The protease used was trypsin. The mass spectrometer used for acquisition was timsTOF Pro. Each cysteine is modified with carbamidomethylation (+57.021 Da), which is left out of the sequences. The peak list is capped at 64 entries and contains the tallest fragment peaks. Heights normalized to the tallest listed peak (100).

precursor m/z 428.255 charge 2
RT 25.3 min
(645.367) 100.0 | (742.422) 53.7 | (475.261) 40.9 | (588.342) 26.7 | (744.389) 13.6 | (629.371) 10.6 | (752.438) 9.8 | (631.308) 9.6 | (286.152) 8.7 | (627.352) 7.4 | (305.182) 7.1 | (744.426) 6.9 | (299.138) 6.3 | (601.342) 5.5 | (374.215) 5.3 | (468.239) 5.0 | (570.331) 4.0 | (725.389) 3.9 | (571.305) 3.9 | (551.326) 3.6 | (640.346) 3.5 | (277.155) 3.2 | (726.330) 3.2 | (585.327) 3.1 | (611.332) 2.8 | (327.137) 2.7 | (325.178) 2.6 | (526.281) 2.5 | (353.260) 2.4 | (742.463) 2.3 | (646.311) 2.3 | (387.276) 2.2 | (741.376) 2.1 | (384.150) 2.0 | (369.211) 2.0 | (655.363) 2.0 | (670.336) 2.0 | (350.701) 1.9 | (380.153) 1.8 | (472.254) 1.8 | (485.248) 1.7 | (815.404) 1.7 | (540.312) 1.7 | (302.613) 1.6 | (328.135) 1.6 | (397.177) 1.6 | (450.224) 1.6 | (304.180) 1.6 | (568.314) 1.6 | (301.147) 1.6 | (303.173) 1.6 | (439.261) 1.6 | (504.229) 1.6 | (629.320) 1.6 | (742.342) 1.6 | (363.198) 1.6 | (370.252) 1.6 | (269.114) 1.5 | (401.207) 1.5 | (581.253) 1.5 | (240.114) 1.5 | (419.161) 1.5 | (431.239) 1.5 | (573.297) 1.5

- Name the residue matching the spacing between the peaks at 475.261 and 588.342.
  The gap is 113.081, which matches leucine or isoleucine (L/I), residue mass 113.084.

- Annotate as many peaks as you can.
  286.15 [y2-NH3], 303.17 [y2], 363.20 [y7-NH3++], 369.21 [internal PGLT], 374.22 [y3], 475.26 [y4], 570.33 [y5-H2O], 588.34 [y5], 627.35 [y6-H2O], 645.37 [y6], 725.39 [y7-NH3], 742.42 [y7]

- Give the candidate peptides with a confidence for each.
  LPGLTAQR (prob. 99%)

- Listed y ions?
  y2, y3, y4, y5, y6 and y7.

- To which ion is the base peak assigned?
  m/z: 645.367 | Ion: y6 | Description: the last 6 residues (GLTAQR), charge 1+

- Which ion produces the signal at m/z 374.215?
  The ion y3 gives the peak at m/z 374.215; it corresponds to the last 3 residues (AQR), charge 1+.

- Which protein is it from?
  TonB-dependent maltose outer membrane transporter malA (malA, A0A0H3C8W8), residues 93 to 100.